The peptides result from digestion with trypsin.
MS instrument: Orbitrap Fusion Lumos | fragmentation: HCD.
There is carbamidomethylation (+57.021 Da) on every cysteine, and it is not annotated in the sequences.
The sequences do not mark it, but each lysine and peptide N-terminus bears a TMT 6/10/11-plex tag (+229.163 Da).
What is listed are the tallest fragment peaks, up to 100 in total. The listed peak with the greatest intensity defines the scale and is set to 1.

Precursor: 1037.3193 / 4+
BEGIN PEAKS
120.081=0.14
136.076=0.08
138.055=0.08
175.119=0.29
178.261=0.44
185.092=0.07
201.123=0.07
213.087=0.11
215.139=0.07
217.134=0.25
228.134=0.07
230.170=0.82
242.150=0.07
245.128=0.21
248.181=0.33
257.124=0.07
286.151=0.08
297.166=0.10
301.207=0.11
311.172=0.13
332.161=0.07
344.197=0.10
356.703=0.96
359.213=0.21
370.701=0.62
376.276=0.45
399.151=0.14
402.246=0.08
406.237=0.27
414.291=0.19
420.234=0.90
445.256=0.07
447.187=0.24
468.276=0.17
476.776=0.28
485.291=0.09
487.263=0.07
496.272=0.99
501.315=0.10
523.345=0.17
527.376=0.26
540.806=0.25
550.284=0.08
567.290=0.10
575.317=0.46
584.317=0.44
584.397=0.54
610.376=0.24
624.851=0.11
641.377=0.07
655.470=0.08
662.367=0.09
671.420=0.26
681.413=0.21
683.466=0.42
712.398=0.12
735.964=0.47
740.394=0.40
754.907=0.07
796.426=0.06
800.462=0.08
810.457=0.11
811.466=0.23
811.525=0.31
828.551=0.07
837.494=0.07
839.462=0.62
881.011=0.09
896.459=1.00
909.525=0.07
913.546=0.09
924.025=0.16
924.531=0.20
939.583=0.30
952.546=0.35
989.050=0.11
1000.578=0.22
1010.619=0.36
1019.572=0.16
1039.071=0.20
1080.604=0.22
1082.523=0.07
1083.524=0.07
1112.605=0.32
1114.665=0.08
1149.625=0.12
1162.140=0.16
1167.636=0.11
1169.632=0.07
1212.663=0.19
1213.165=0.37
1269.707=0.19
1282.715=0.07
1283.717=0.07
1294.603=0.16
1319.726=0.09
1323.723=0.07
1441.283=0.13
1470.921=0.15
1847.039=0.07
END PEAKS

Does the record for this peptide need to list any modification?
No modification to report.

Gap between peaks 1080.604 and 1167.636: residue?
The spacing of 87.032 matches serine (S), whose residue mass is 87.032.

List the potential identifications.
EHPFVLQSVGGQTLTVFTESSSDKLSLEGIVVQR
Confidence: confident
Lower-ranked matches: nothing close

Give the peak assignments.
496.27: b(2), 420.23: b(5)^2, 230.17: intact tag, 370.70: b(4)^2, 839.46: b(5), 735.96: y(11)^2, 575.32: b(3)-18, 584.32: b(8)^2, 740.39: b(4), 1213.17: y(20)^2+i, 952.55: b(6), 1112.61: y(18)^2, 175.12: y(1), 476.78: b(6)^2, 671.42: y(6), 540.81: b(7)^2, 217.13: int. PF-28, 811.47: a(5), 1080.60: b(7), 1000.58: y(9), 359.21: b(1), 245.13: int. PF, 924.53: y(15)^2+i, 1039.07: y(17)^2, 1212.66: y(20)^2, 468.28: a(2), 1162.14: y(19)^2, 924.03: y(15)^2, 1470.92: y(11), 120.08: immonium F, 712.40: a(4), 1149.63: b(8)-18, 624.85: b(9)-18^2, 1167.64: b(8), 344.20: int. PFV, 501.32: y(4), 297.17: b(3)^2, 913.55: y(8), 1319.73: y(22)^2, 662.37: b(10)^2, 800.46: y(7), 402.25: y(3), 286.15: y(2)-17, 228.13: int. VQ, 242.15: int. LQ, 1847.04: y(15), 215.14: int. TL, 754.91: b(12)^2, 201.12: int. TV, 1323.72: b(10), 796.43: b(13)-18^2

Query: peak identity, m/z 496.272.
You are looking at b(2) at m/z 496.272, which corresponds to the first 2 residues (EH), charge 1+.

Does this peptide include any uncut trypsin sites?
1, after K24.

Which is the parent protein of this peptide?
General transcription factor IIF subunit 2 (Gtf2f2, G3H834), residues 80 to 113.